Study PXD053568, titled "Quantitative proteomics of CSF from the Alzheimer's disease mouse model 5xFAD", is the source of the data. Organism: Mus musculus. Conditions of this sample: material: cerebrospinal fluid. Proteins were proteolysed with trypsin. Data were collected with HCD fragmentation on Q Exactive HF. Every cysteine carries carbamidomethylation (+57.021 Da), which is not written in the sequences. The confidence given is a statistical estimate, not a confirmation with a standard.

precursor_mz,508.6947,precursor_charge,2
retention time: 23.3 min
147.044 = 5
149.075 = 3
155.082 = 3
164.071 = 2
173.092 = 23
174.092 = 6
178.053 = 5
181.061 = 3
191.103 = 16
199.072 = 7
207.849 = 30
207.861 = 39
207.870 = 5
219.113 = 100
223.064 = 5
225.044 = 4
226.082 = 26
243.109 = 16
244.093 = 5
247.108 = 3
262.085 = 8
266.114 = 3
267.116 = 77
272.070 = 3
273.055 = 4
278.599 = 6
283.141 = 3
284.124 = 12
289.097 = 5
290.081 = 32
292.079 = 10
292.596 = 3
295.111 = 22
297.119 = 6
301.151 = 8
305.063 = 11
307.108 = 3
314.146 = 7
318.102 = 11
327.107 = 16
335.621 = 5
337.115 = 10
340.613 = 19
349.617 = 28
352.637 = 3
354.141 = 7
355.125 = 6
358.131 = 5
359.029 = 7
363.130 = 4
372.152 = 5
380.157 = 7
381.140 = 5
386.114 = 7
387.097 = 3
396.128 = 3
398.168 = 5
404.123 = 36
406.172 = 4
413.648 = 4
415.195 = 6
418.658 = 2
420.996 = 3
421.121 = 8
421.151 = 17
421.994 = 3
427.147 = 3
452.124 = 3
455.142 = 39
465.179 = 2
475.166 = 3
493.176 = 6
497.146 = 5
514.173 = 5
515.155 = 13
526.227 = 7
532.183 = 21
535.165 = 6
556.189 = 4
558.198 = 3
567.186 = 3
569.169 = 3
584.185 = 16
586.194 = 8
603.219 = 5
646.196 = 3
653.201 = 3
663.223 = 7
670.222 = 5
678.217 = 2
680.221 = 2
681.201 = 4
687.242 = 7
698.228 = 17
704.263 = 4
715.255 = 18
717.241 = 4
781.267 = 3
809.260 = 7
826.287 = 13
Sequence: YMCENQAT (0.95)
Molecular formula: C40H61N11O16S2; Theoretical neutral mass: 1015.3739 Da; Precursor error: +0.9 ppm; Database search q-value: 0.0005; Cleavage: one end was not made by the enzyme; Residues the ladder does not order: Y1-M2, A7-T8
Matched peaks: y2 191.103, b2 295.111, b3 455.142, b4 584.185, b5 698.228, b6 826.287, y2-H2O 173.092, y3-H2O 301.151, y4-H2O 415.195, y6-H2O 704.263, b5-H2O 680.221, b5-NH3 681.201, b6-NH3 809.260, a2 267.116, a3 427.147, a4 556.189, int(NQA) 314.146, int(ENQ-H2O) 354.141, int(ENQ) 372.152, int(CEN-H2O) 386.114, int(CEN) 404.123, int(MCE) 421.121, int(CENQ) 532.183, int(MCEN) 535.165